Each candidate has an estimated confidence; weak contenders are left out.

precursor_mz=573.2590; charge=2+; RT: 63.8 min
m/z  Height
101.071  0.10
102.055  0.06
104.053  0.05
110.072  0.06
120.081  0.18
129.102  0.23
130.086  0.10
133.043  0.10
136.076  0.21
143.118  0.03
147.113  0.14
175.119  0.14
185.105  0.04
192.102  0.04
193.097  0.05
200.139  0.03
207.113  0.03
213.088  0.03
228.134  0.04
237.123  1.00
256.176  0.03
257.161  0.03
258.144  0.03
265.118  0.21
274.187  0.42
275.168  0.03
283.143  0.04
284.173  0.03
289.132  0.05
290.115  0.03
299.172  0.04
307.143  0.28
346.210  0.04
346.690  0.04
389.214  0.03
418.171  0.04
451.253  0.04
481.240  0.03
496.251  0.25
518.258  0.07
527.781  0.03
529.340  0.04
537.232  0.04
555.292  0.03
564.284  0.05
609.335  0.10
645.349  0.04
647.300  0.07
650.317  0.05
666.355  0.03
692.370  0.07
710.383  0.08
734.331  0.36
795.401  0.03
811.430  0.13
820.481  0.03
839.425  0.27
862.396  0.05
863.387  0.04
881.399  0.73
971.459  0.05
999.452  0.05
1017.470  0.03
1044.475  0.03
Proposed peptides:
1) TYFSEEDVR (prob. 99%)
Precursor error: -0.2 ppm; Cleavages seen: 7 of 8; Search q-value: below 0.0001
Peak identities: imm(E) 102.055; imm(F) 120.081; imm(Y) 136.076; y1 175.119; a2 237.123; y2-H2O 256.176; y2-NH3 257.161; b2 265.118; y2 274.187; y3 389.214; y4 518.258; y5 647.300; y6 734.331; y7-H2O 863.387; y7 881.399

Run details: Sample: Mus musculus. Sample details: genotype: wild type; material: heart; extract: integral membrane fraction (carbonate-extracted); time: adult. Proteins were subjected to digestion with trypsin.